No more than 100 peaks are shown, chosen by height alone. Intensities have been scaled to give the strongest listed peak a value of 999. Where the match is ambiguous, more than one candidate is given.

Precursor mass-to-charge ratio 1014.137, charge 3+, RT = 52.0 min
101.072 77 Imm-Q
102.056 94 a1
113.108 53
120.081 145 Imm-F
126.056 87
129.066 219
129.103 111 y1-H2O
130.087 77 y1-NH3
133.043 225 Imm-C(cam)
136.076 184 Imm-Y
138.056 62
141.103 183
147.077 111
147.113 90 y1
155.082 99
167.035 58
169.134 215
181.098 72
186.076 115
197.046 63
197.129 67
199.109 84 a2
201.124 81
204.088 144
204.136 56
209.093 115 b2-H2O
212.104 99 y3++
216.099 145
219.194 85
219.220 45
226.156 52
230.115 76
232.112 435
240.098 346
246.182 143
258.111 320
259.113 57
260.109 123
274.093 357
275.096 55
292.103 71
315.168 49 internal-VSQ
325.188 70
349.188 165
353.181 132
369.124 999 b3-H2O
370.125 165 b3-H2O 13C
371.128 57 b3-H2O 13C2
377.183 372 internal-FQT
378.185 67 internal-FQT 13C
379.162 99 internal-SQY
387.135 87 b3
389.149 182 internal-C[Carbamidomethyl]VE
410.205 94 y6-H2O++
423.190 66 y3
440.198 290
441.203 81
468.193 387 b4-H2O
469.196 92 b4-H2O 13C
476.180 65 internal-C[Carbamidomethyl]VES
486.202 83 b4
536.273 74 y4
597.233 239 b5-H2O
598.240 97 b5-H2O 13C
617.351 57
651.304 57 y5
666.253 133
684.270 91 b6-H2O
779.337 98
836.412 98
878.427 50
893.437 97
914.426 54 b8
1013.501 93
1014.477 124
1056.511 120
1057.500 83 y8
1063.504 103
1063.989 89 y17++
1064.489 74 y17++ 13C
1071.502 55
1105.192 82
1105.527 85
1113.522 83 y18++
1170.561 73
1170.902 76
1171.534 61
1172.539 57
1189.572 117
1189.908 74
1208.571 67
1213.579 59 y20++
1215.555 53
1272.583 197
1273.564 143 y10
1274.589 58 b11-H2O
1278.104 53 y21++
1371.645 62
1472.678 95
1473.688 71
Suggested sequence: EPC[Carbamidomethyl]VESLVSQYFQTVTDYGK[Carboxymethyl]DLM[Oxidation]EK - very weak, 30%

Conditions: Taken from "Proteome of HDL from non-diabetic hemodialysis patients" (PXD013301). The sample comes from Homo sapiens. The sample: material: HDL from plasma; clinical group: hemodialysis, non-diabetic. Proteolysis was carried out with trypsin. Acquisition instrument: Q Exactive.